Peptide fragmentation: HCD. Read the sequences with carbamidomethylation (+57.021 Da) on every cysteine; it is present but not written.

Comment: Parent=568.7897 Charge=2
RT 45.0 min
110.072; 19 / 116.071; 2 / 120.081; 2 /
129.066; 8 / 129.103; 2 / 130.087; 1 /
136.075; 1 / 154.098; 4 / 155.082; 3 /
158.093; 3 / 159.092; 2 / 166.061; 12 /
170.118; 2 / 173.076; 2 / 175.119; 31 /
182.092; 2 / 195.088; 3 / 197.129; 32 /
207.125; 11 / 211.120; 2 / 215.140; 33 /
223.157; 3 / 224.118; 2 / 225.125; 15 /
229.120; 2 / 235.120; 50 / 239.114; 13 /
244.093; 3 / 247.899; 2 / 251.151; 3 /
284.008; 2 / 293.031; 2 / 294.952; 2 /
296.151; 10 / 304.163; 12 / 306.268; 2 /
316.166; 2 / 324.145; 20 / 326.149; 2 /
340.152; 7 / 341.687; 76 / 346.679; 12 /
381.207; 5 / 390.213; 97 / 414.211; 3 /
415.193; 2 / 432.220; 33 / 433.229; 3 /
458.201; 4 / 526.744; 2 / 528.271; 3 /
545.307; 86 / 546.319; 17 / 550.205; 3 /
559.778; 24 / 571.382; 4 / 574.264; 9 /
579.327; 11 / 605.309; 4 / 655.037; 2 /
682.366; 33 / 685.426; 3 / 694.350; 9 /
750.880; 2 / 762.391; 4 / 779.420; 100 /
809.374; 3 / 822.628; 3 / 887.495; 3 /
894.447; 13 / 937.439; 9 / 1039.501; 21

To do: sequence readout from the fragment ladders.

The 2+ precursor ion, m/z 568.7897, has neutral mass 1135.565 Da.

y ladder as read from the C-terminus, with water plus a proton (19.018) as the base:
y1 175.119: +156.101 = R
y2 304.163: +129.044 = E
y3 432.220: +128.057 = Q
y4 545.307: +113.087 = L/I
y5 682.366: +137.059 = H
y6 779.420: +97.054 = P
y7 894.447: +115.027 = D
Step from the last y ion to MH+: 242.13 = a gap that may be E + L/I, or K + N (this step gives no order)

The steps fix {242.13}DPHLQER, where a mass stands for residues that they leave open. L stands for leucine or isoleucine, which have the same mass.

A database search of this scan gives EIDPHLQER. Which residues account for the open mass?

Gap 242.13 -> EI (242.127)
Total: 1135.562 Da calculated, 1135.565 Da from the precursor.

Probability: 99%
Fragment ions: y1 (175.12), y2 (304.16), y3 (432.22), y4 (545.31), y5 (682.37), y5^2 (341.69), y6 (779.42), y6^2 (390.21), y7 (894.45), y1-NH3 (158.09), y3-H2O (414.21), y3-NH3 (415.19), y6-NH3 (762.39), y6-H2O^2 (381.21), b2-H2O (225.13), b3-H2O (340.15), b5-H2O (574.26), a2 (215.14), internal-PH-CO (207.13), internal-HL-CO (223.16), internal-ID (229.12), internal-PH (235.12), internal-HL (251.15), internal-PHLQE (605.31), H immonium (110.07)